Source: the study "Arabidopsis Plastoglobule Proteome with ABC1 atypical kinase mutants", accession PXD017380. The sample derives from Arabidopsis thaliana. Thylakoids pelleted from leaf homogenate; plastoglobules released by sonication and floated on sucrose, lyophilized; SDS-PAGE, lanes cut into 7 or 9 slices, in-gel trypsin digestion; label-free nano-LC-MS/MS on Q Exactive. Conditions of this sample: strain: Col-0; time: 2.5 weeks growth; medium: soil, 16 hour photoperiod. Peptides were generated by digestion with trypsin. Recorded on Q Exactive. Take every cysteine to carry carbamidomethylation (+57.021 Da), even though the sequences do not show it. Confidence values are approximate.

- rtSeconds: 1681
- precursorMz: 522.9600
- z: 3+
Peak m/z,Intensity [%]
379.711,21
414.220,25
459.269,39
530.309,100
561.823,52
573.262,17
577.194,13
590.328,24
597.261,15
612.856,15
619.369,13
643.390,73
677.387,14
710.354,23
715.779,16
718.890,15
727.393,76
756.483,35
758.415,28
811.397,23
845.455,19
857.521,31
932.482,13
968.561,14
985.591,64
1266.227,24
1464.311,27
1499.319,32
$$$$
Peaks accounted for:
459.269,y4
530.309,y5
643.390,y6
756.483,y7
857.521,y8
985.591,y9
561.823,y10 2+
727.393,y13 2+
710.354,b6
811.397,b7
968.561,y9-NH3
718.890,y13-NH3 2+
First choice: LTETHQTLIANGLR - 99%
Calculated monoisotopic mass: 1565.8526 Da; Explained intensity: 63%; Bond coverage: 8 of 13; Observed mass: 1565.858 Da; Order not shown by the fragments: T2-T4, N11-R14